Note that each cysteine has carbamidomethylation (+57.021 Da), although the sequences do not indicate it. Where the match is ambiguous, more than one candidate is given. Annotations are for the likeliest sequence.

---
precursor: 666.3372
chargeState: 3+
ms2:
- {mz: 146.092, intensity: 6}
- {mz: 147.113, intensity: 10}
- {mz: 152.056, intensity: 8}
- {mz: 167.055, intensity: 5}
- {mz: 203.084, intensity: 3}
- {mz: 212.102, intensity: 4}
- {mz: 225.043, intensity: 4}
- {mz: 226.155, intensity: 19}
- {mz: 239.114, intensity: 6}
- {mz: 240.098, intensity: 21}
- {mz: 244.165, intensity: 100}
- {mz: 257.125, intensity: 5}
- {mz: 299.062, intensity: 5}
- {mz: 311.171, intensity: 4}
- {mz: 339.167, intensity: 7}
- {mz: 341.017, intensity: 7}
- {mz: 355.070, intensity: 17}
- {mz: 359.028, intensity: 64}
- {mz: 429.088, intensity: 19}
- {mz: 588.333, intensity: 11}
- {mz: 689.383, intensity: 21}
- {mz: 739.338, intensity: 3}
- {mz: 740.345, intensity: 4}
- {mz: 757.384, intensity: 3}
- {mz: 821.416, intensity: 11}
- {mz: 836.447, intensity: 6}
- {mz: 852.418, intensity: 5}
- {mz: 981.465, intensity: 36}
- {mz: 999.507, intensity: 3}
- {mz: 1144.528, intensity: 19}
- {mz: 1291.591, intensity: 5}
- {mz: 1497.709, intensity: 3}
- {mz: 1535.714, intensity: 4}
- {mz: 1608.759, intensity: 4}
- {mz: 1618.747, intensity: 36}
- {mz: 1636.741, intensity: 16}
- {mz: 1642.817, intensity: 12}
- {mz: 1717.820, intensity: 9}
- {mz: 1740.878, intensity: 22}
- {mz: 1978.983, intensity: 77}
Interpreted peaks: y2 244.165 | b8-NH3 981.465 | y15 1740.878 | y7 689.383 | b2-NH3 240.098 | y2-H2O 226.155 | b9-NH3 1144.528 | b14-H2O 1636.741 | y6 588.333 | y14²⁺ 821.416 | y1 147.113 | b3-NH3 339.167 | y8 836.447 | b2-H2O 239.114 | b2 257.125 | b10-NH3 1291.591 | b7-NH3 852.418 | b12-NH3²⁺ 740.345 | b13-H2O 1535.714 | y9 999.507 | b6-NH3 739.338
Suggested sequence: QQVEDRLEYFTSGTVPK
Certainty: secure, 99%
Lower-ranked matches: none
Modifications: none
Monoisotopic mass: 1995.9902 Da
Mass error: -0.2 ppm
Intensity explained: 53%
Bond coverage: 8 of 16
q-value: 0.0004
Protein match: Nucleolar protein 56 (nol-56, Q21276)
Residues the ladder does not order: E4-E8, S12-V15

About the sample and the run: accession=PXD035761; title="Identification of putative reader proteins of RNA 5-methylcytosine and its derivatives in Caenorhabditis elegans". The sample was prepared from Caenorhabditis elegans. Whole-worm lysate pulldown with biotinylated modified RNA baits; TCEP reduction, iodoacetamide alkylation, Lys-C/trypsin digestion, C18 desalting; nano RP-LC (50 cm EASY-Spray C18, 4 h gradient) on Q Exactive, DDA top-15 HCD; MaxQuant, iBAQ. Experimental condition: material: whole worm lysate, RNA bait pulldown; time: gravid adult; medium: NGM plates with E. coli HB101. Protease used: trypsin. Tandem mass spectra were obtained on Q Exactive. The software merged each recognised isotope cluster into one peak at charge 1.